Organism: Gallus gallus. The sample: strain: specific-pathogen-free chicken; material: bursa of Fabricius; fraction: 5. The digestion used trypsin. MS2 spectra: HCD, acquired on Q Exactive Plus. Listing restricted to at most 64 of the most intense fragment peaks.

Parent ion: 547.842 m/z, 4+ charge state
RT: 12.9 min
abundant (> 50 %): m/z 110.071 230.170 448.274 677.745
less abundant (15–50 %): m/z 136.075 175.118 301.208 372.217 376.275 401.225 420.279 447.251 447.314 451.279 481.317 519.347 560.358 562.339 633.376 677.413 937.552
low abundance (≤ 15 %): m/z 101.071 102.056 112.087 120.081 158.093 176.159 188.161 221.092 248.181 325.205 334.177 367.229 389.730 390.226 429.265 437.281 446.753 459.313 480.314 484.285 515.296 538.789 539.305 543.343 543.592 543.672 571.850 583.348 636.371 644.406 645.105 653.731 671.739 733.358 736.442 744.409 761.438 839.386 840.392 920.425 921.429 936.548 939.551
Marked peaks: 376.275 = y1; 560.358 = y3; 459.313 = y4++; 644.406 = y7++; 451.279 = b4++; 571.850 = b6++; 636.371 = b7++; 543.672 = b8+++; 543.343 = precursor-H2O++++; 101.071 = imm Q; 102.056 = imm E; 230.170 = intact tag; 543.592 = precursor-H2O++++ isotope
Matches:
1. [TMT6plex]-GK[TMT6plex]QEIQEK[TMT6plex]PSK[TMT6plex] (prob. 90%)
Elemental formula: C86[13C]16H174N20[15N]4O27
Intensity explained: 22%
Backbone bonds with an ion: 5 of 10
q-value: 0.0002
Source protein: Intersectin-1 (ITSN1, A0A8V0YF29)
Position in protein: 674-684